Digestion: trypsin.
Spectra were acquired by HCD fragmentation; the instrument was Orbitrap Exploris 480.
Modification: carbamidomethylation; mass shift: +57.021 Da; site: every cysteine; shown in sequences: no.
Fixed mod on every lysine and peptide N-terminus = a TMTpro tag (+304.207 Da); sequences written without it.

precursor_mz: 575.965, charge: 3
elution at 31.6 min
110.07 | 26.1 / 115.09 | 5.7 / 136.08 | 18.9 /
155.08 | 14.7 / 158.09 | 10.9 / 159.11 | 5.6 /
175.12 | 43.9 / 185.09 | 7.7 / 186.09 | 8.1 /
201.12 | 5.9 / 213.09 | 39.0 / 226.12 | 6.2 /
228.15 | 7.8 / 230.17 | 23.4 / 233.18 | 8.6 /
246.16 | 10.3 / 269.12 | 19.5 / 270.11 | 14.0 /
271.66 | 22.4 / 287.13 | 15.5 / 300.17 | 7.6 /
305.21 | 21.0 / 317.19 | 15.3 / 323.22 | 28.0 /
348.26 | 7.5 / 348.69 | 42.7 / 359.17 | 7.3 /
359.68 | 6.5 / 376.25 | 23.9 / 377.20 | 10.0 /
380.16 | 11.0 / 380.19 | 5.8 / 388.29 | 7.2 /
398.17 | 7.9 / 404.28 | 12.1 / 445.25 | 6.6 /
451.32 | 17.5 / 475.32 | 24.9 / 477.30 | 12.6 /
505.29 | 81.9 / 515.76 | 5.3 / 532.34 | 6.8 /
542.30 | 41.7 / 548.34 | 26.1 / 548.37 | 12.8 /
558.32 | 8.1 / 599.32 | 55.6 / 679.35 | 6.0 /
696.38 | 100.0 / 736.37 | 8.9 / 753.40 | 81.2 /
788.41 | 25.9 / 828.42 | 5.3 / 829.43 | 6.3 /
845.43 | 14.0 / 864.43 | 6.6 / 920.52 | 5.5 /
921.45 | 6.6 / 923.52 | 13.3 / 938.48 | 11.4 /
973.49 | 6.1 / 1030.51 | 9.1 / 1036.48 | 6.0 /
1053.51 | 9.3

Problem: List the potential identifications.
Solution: AEAPDGQGPGPQAAR
P(correct): 99%

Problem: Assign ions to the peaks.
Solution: 155.08 (GP internal) | 158.09 (y1-NH3) | 175.12 (y1) | 185.09 (PD-CO internal) | 186.09 (GQ internal) | 213.09 (PD internal) | 226.12 (PQ internal) | 246.16 (y2) | 270.11 (PDG internal) | 271.66 (y5^2) | 300.17 (y6^2) | 305.21 (cleaved tag) | 317.19 (y3) | 348.26 (a1) | 348.69 (y7^2) | 376.25 (b1) | 377.20 (y8^2) | 380.19 (PGPQ internal) | 398.17 (PDGQ internal) | 445.25 (y4) | 477.30 (a2) | 505.29 (b2) | 542.30 (y5) | 548.34 (a3) | 558.32 (b3-H2O) | 599.32 (y6) | 679.35 (y7-NH3) | 696.38 (y7) | 736.37 (y8-NH3) | 753.40 (y8) | 788.41 (b5) | 845.43 (b6) | 864.43 (y9-NH3) | 921.45 (y10-NH3) | 938.48 (y10) | 973.49 (b7) | 1030.51 (b8) | 1036.48 (y11-NH3) | 1053.51 (y11)

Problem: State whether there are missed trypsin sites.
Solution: No, none.

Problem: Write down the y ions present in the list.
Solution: y1, y2, y3, y4, y5, y6, y7, y8, y10 and y11.

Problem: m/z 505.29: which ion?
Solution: It is b2 at m/z 505.29: the first 2 residues (AE), charge 1+.